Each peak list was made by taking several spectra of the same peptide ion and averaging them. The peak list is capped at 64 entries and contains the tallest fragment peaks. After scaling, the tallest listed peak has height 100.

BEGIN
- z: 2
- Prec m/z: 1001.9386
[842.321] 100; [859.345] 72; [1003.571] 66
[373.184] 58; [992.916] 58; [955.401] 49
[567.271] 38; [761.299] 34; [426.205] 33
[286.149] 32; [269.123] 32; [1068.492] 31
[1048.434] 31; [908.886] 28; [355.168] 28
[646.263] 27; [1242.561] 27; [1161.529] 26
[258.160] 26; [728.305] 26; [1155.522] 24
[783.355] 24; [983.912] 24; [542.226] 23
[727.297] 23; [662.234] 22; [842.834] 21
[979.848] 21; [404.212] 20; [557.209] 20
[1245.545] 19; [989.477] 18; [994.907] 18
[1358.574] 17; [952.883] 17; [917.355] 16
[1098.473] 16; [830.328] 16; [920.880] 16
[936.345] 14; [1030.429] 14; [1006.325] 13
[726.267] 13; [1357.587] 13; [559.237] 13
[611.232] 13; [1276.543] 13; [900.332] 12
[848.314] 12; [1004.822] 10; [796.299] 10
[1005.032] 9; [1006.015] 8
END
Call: WVSADSDSSLIDC[+57.0215]YQEK
How sure: confident
PTMs: carbamidomethylation on C13
Monoisotopic mass: 2001.8626 Da
Explained intensity: 64%
Marked peaks:
842.321: y6
859.345: y15++
373.184: b3
992.916: prec-H2O++
955.401: y7
567.271: y4
761.299: b7
426.205: b4-H2O
286.149: b2
1068.492: y8
1048.434: b10
908.886: y16++
355.168: b3-H2O
646.263: b6
1242.561: y10
1161.529: b11
258.160: a2
1155.522: y9
727.297: y5
404.212: y3
1358.574: y11 iso1
917.355: b9-H2O
830.328: b8-H2O
1030.429: b10-H2O
1357.587: y11
559.237: b5
1276.543: b12
848.314: b8

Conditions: The sample material stems from Zea mays. Fragmentation by CID.